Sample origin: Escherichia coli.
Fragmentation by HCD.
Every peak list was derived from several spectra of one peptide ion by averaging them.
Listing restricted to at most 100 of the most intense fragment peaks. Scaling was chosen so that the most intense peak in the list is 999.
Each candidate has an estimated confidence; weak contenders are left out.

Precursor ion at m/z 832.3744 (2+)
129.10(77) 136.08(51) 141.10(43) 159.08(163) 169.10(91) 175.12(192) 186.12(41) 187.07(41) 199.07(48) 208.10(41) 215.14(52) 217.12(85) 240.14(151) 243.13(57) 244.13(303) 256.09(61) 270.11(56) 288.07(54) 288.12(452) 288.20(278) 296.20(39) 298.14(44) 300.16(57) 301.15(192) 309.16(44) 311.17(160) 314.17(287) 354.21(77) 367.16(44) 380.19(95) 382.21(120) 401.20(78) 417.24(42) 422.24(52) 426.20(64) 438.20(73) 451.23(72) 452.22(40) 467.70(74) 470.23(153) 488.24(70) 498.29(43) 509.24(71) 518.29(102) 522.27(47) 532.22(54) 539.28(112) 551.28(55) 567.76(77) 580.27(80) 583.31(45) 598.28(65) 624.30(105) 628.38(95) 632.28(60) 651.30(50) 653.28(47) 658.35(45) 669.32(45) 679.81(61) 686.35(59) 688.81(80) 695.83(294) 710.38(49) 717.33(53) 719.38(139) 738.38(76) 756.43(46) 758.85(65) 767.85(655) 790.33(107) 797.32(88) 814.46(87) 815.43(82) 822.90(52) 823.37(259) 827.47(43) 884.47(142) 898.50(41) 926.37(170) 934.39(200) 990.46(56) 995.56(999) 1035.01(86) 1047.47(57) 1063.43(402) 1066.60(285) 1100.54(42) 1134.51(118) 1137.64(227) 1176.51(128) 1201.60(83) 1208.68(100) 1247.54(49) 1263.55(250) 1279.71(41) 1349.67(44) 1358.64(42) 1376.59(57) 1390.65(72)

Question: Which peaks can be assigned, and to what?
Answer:
b3: 288.12
y6: 1063.43
y2: 288.20
prec-H2O 2+: 823.37
y8: 1263.55
y1: 175.12
y5: 926.37
b2: 159.08
b5-H2O: 470.23
y7: 1176.51
y4: 518.29
y9 2+: 688.81
b4: 401.20
b7: 738.38
b5: 488.24
y9-H2O 2+: 679.81
y8 2+: 632.28
GEL internal: 300.16
b3-H2O: 270.11
y6 2+: 532.22
a7: 710.38
b6-H2O: 583.31
y9-H2O: 1358.64
y3: 417.24

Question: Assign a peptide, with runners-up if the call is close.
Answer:
- TGELSIHC[Glutathione]TELR [99%]

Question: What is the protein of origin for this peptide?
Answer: Lysine--tRNA ligase (lysS, P0A8N3), residues 133 to 144; number of other genes with the same peptide: 1.

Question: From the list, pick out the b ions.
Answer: b2, b3, b4, b5 and b7.

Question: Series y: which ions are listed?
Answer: y1, y2, y3, y4, y5, y6, y7, y8 and y9.